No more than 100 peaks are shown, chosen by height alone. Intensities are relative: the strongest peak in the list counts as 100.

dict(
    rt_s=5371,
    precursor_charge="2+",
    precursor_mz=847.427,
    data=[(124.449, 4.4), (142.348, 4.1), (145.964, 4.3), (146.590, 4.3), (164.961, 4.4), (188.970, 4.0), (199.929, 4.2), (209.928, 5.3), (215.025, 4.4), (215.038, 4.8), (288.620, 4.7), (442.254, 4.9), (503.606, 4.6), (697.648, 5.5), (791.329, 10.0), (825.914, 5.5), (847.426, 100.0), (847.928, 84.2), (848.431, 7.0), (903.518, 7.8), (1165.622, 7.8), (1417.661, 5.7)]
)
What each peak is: y8 at 903.518, y10 +FD at 1165.622, b7 at 791.329, parent++ at 847.426, parent++ isotope at 847.928, parent++ 2nd isotope at 848.431
Top hit: [+42.0106]-SDRGAFDTNVVTLTR
Confidence: uncertain, 60%
Could also be: something unlisted [uncertain, 40%]
Neutral mass: 1692.839 Da

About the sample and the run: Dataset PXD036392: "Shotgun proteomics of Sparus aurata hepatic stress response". Taxonomy: Sparus aurata. Experimental condition: material: liver; trial: overcrowding; time: 54 days. The protease here was trypsin. Instrument | Q Exactive.